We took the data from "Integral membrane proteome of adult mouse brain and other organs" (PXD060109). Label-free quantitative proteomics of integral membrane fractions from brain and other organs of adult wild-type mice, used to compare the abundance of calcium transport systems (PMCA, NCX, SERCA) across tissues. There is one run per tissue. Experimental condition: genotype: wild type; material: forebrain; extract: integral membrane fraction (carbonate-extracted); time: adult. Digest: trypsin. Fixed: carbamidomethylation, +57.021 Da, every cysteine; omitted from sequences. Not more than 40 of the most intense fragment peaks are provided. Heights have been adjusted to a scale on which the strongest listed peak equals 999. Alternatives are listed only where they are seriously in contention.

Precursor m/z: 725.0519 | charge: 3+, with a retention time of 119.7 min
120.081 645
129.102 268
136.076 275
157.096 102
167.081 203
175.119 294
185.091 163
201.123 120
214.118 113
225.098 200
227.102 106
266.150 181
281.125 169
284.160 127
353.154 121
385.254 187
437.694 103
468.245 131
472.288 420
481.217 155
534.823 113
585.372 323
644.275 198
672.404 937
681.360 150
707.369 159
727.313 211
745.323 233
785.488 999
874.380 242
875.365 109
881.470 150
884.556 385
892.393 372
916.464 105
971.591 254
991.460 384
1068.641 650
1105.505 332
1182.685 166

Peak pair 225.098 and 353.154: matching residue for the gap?
The residue mass of glutamine (Q) is 128.059, which matches the gap of 128.056.

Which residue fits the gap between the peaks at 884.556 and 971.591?
The residue mass of serine (S) is 87.032, which matches the gap of 87.035.

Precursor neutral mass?
Neutral mass = 3 × (m/z − 1.00728) = 2172.134 Da.

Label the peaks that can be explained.
175.12,y1
385.25,y3
472.29,y4
585.37,y5
672.40,y6
785.49,y7
884.56,y8
971.59,y9
1068.64,y10
534.82,y10^2
1182.69,y11
225.10,b2
353.15,b3
481.22,b4
644.28,b5
745.32,b6
892.39,b7
991.46,b8
1105.51,b9
727.31,b6-H2O
874.38,b7-H2O
875.37,b7-NH3
437.69,b7-H2O^2
157.10,PS-CO internal
167.08,PS-H2O internal
185.09,PS internal
201.12,LS internal
214.12,VN internal
266.15,PSV-H2O internal
284.16,PSV internal
120.08,immonium F
136.08,immonium Y

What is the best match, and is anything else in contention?
1. SHQQYTFVNPSVLSLSPIR	very strong

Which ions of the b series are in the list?
b2, b3, b4, b5, b6, b7, b8 and b9.

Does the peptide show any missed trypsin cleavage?
No missed sites.

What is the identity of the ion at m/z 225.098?
Assignment for m/z 225.098: b2, i.e. the first 2 residues (SH), charge 1+.